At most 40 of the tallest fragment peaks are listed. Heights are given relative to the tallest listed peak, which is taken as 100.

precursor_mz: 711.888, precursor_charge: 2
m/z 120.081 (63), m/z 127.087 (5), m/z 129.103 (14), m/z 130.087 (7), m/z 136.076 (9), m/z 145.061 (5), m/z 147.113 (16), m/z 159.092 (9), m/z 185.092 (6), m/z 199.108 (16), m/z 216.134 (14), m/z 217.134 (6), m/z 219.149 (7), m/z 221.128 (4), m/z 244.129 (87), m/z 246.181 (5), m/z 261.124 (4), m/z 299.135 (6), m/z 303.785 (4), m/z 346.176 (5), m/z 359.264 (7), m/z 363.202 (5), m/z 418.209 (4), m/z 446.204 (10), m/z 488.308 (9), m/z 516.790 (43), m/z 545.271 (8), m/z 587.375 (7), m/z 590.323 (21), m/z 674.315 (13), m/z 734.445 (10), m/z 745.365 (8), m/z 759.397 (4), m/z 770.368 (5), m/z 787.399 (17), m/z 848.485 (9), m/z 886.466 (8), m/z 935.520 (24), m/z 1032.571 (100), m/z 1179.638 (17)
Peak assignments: 120.081 (immonium F), 129.103 (y1-H2O), 130.087 (y1-NH3), 145.061 (b2), 147.113 (y1), 185.092 (int(PS)), 216.134 (a3), 244.129 (b3), 246.181 (y2), 299.135 (int(PSN)), 359.264 (y3), 446.204 (int(FPSN)), 488.308 (y4), 516.790 (y9++), 545.271 (int(PSNFV)), 587.375 (y5), 590.323 (y10++), 674.315 (int(PSNFVE)), 734.445 (y6), 848.485 (y7), 935.520 (y8), 1032.571 (y9), 1179.638 (y10)
Interpretation: SGVFPSNFVELVK
Certainty: confident
Matched intensity: 81%
Bonds covered: 11 of 12
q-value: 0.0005
Protein match: CD2-associated protein-like (LOC116306658, A0A6P8IYL2)
Location: 119-131
Residues whose order the peaks leave open: S1-G2

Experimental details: Sampled organism(s): Actinia fragacea. Experimental condition: extract: SDT buffer protein extract, trypsin digest. The proteins had been digested by trypsin. Acquired on Q Exactive HF with HCD.